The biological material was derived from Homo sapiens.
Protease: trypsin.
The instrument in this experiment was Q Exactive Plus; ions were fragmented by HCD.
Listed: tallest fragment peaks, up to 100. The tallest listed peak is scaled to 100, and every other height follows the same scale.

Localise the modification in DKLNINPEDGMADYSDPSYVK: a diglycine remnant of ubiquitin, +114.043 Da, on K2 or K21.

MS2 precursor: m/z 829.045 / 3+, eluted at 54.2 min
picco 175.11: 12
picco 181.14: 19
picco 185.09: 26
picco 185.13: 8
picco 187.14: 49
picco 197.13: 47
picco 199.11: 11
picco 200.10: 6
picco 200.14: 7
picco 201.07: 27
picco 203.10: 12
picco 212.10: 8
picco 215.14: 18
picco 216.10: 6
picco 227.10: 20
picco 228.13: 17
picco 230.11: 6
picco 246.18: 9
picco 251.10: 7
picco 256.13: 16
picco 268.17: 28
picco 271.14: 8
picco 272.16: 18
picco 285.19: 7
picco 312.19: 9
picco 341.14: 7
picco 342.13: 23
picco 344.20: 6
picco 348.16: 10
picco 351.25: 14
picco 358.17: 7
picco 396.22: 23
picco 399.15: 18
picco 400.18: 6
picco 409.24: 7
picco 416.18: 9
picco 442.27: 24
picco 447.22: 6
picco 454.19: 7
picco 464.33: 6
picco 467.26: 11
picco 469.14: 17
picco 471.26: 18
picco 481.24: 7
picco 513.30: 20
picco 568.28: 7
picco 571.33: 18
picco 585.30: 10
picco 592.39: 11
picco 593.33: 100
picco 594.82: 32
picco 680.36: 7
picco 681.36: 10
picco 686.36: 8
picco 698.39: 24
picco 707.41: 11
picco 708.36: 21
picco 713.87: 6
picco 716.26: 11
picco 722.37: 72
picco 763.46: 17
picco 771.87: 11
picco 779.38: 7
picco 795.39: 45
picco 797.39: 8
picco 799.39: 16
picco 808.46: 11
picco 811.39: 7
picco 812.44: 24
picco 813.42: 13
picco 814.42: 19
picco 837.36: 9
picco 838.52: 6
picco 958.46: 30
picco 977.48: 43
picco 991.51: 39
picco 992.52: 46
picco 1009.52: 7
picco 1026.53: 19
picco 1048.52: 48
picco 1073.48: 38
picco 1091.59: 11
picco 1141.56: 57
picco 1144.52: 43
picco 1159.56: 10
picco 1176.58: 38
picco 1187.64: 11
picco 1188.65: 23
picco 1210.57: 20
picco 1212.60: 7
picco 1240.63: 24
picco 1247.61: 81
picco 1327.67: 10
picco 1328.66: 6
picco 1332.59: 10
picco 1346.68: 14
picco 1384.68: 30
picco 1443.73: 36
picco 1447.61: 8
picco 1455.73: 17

Site = K2; peptide = DK(+114.04)LNINPEDGMADYSDPSYVK. There is a fit between y5 at 593.33, y7 at 795.39 and y10 at 1144.52 and K2, and none between y5 at 593.33, y7 at 795.39 and y10 at 1144.52 and K21.

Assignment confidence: very high
Fragment assignments: {"246.18": "y2", "341.14": "b2-NH3", "342.13": "internal-PED", "348.16": "internal-PSY", "358.17": "b2", "409.24": "y3", "447.22": "internal-PSYV", "471.26": "b3", "568.28": "b4-NH3", "585.30": "b4", "593.33": "y5", "680.36": "b5-H2O", "681.36": "b5-NH3", "698.39": "b5", "708.36": "y6", "795.39": "y7", "812.44": "b6", "837.36": "y15^2", "958.46": "y8", "1073.48": "y9", "1144.52": "y10", "1210.57": "b10", "1332.59": "y12", "1447.61": "y13"}